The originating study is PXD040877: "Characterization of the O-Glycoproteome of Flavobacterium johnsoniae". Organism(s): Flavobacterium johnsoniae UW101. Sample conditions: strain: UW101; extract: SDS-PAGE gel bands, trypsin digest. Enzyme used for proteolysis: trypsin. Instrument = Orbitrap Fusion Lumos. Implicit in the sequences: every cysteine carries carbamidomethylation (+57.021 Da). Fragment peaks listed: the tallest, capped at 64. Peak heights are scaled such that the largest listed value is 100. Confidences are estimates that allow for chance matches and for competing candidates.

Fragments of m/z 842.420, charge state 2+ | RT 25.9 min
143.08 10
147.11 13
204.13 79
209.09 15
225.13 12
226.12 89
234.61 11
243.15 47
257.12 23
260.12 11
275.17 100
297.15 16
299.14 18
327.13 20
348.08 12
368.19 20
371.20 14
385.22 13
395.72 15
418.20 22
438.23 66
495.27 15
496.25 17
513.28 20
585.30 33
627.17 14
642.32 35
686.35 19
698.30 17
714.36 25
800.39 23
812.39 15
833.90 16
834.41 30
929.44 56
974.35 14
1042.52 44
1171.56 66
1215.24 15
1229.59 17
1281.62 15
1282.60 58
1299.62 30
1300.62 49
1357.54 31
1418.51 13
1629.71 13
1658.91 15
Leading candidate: AANKQEIENTFYAGK
Conf.: secure, 99%
PTMs: none
Monoisotopic mass: 1682.8264 Da
Explained intensity: 65%
Backbone bonds with an ion: 13 of 14
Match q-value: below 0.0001
Protein match: YD repeat protein (Fjoh_0606, A5FMC0)
Protein positions: 2114-2128
Residues whose order the peaks leave open: none
Marked peaks:
ion	m/z
b2	143.08
y1	147.11
y2	204.13
internal NK	243.15
b3	257.12
y3	275.17
b4-NH3	368.19
b4	385.22
y4	438.23
b5-H2O	495.27
b5-NH3	496.25
b5	513.28
y5	585.30
b6	642.32
y6	686.35
y12^2+	714.36
y7	800.39
precursor-NH3^2+	833.90
precursor-NH3^2+ M+1	834.41
y8	929.44
y9	1042.52
y10	1171.56
y11-H2O	1281.62
y11-NH3	1282.60
y11	1299.62